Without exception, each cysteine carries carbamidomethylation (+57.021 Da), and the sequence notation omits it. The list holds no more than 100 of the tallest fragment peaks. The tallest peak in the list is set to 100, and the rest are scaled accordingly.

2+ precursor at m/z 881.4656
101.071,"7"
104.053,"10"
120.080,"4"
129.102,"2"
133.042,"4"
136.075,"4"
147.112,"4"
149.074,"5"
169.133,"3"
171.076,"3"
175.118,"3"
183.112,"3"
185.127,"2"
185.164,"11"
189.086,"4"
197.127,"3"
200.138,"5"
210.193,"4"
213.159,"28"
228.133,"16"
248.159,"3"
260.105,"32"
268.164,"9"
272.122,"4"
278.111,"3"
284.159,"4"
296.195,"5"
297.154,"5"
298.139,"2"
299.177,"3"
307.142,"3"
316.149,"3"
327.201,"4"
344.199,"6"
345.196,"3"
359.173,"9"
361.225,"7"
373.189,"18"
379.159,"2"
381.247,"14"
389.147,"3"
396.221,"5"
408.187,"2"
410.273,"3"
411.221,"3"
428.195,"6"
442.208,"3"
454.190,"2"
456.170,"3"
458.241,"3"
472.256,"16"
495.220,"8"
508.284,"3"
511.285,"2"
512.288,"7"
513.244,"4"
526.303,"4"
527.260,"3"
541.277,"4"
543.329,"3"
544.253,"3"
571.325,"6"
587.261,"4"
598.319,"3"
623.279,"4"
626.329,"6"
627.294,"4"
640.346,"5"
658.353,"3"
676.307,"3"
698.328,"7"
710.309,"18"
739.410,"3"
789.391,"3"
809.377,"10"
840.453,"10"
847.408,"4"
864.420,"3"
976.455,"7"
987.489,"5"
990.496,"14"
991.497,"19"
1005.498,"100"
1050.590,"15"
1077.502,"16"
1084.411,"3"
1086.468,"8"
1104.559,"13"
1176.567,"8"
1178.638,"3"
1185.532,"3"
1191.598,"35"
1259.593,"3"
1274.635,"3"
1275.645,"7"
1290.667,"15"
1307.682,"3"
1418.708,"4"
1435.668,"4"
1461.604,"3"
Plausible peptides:
1. VLMQVSVPVVSQSTCK, 99%
Formula: C75H132N20O24S2
Theoretical neutral mass: 1760.9165 Da
Intensity explained: 58%
Backbone bonds with an ion: 13 of 15
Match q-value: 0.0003
Precursor neutral mass: 1760.917 Da
Annotation:
101.071 Imm-Q
104.053 Imm-M
129.102 y1-H2O
133.042 Imm-C(cam)
147.112 y1
169.133 int VP-CO
171.076 int ST-H2O
185.164 a2
189.086 int ST
197.127 int VP
200.138 int QV-CO
213.159 b2
228.133 int QV
260.105 int MQ
284.159 int SVP
296.195 int VPV
307.142 y2
344.199 b3
359.173 int MQV
373.189 int LMQ
408.187 y3
472.256 b4
495.220 y4
511.285 int PVVSQ
543.329 a5
571.325 b5
598.319 int PVVSQS
623.279 y5
640.346 b6-H2O
658.353 b6
710.309 y6
739.410 b7-H2O
809.377 y7
987.489 y9-H2O
1005.498 y9
1104.559 y10
1191.598 y11
1290.667 y12

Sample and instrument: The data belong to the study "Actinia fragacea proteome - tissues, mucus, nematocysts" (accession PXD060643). The sample is from Actinia fragacea. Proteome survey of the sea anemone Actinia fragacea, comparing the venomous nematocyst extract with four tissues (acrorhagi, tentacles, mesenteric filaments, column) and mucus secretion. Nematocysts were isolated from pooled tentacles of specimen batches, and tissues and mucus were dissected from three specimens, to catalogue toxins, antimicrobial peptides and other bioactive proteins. Sample conditions: extract: SDT buffer protein extract, trypsin digest. Enzymatic digestion was performed using trypsin. The instrument was Q Exactive HF.